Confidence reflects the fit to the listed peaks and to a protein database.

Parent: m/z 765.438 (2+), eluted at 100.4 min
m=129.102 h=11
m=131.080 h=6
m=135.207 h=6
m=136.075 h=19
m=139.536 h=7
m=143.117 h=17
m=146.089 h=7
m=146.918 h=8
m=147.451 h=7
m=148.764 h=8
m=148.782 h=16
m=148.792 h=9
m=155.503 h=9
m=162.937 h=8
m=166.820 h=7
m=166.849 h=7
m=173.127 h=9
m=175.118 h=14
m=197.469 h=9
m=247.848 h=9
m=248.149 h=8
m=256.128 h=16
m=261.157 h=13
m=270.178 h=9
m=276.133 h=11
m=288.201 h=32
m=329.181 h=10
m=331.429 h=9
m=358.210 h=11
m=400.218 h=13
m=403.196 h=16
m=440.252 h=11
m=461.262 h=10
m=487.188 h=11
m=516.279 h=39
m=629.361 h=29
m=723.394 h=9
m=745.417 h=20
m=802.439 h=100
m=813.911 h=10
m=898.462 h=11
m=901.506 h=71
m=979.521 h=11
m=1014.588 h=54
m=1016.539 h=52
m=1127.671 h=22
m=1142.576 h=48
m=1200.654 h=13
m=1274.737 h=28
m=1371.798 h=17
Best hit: [+57.0215]-TPFLLVGTQIDLR (very likely)
Modifications: carbamidomethylation on the N-terminus
Elemental formula: C70H116N18O20
Bond coverage: 9 of 12
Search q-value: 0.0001
From protein: Cell division control protein 42 homolog (CDC42, P60953)
Observed mass: 1528.861 Da
Residues whose order the peaks leave open: T8-D11
Ion assignments: 131.080 a1, 175.118 y1, 256.128 b2, 261.157 internal FL, 270.178 internal LVG, 288.201 y2, 358.210 internal PFL, 400.218 internal GTQI, 403.196 b3, 516.279 b4, 629.361 b5, 745.417 y6, 802.439 y7, 901.506 y8, 1014.588 y9, 1127.671 y10, 1274.737 y11, 1371.798 y12

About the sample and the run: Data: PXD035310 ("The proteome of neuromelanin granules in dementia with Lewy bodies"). The sample material stems from Homo sapiens. Enzyme: trypsin. Instrument and fragmentation method: Orbitrap Fusion Lumos, HCD.